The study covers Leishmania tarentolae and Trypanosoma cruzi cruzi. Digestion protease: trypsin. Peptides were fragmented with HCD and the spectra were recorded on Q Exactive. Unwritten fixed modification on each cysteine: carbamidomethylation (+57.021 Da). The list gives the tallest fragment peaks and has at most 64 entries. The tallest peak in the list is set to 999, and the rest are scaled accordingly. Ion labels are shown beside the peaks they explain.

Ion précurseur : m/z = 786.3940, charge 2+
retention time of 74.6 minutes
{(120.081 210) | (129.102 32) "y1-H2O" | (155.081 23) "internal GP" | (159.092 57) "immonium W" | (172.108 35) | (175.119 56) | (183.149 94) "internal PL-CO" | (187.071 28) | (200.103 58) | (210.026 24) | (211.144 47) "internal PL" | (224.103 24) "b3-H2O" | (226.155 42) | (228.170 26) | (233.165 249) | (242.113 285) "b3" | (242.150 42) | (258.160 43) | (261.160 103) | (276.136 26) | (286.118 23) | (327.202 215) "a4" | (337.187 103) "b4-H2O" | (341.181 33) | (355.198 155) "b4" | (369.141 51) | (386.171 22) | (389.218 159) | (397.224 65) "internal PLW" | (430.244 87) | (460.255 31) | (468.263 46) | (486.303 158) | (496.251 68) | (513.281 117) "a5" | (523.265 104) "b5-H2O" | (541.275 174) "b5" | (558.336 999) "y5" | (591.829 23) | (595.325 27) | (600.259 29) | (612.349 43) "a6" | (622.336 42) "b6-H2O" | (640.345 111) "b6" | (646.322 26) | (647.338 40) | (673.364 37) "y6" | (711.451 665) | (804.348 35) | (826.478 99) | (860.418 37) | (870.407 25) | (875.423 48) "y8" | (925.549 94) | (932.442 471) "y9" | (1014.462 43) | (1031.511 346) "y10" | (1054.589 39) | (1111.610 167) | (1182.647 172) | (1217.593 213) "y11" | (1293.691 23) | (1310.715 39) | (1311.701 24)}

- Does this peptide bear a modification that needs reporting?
  Nope.

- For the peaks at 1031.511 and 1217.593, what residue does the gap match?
  A gap of 186.082 fits tryptophan (W), residue mass 186.079.

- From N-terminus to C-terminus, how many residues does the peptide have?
  The peptide is 15 residues long.

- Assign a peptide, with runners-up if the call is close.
  SGPLWVGSDDPRASK - secure
Another precursor seems to contribute: FLQAGEVDPKPITR, 2+, precursor 785.93. Ions: y1 (175.119), b2 (261.160), b3 (389.218), b4 (460.255), y4 (486.303), b6 (646.322), y6 (711.451), y7 (826.478), b8 (860.418), y8 (925.549), y9 (1054.589), y10 (1111.610), y11 (1182.647), y12 (1310.715)